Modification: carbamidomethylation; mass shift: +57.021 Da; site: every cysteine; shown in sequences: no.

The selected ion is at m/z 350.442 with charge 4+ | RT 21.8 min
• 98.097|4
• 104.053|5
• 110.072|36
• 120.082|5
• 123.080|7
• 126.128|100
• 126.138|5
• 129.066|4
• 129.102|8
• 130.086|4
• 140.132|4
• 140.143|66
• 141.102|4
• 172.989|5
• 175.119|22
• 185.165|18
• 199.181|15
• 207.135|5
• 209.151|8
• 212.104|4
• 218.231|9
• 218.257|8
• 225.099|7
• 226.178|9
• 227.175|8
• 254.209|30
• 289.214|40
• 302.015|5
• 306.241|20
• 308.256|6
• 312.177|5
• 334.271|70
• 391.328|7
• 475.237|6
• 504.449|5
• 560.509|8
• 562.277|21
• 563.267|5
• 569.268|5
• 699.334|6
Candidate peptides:
1. IIVLSSSHSYHR (confidence 99%)
Monoisotopic mass: 1397.7415 Da
Share of listed intensity explained: 20%
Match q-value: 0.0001
Source protein: Proteasome assembly chaperone 2 (Psmg2, Q9EST4)
Protein's organism: Mus musculus
Fragment matches: [(175.12, "y1"), (312.18, "y2"), (475.24, "y3"), (562.28, "y4"), (699.33, "y5"), (227.18, "b2"), (199.18, "a2"), (110.07, "imm. H")]

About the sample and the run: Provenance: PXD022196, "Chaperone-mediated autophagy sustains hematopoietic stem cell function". Species: Mus musculus. Sorted LSK cells (500,000) were lysed in RIPA buffer and separated by SDS-PAGE (GeLC-MS). Gel bands were reduced, alkylated and trypsin digested, then analysed by nano-UHPLC-MS/MS on a Q Exactive HF in positive ion mode. Sample conditions: material: LSK cells (Lin- Sca-1+ c-Kit+ hematopoietic stem and progenitor cells); method: GeLC-MS/MS, Q Exactive HF, positive ion mode; fraction: gel band 04. Proteins were cut into peptides with trypsin.